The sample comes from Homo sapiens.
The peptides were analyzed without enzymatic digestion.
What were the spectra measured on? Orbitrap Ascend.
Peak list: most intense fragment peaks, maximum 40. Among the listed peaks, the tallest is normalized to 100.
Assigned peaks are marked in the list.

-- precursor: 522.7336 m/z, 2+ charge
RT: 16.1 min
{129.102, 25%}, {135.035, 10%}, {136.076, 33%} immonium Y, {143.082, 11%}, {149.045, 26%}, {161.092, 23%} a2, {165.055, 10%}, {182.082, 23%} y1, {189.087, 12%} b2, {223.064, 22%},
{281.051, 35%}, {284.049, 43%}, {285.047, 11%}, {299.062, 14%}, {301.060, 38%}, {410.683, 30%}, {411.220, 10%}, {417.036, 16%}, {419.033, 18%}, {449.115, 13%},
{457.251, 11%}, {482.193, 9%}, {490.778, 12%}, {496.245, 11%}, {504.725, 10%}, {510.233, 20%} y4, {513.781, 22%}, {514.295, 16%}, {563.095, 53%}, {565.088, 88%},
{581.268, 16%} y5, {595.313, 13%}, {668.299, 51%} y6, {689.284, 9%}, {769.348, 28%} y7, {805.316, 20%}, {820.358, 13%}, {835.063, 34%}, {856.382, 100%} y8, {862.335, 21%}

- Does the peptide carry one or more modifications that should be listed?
  No, nothing to report.

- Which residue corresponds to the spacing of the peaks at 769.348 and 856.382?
  Observed 87.034, residue mass 87.032, matched to serine (S).

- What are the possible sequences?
  TSSTSAGDRY [firm, 99%]

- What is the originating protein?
  Protein phosphatase 1 regulatory subunit 12A (PPP1R12A, O14974), residues 892 to 901.

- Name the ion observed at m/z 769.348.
  The annotation at m/z 769.348 is y7, which stands for the last 7 residues (TSAGDRY), charge 1+.

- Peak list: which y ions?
  y1, y4, y5, y6, y7 and y8.

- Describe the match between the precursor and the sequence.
  Theoretical m/z 522.7333; mass error +0.7 ppm.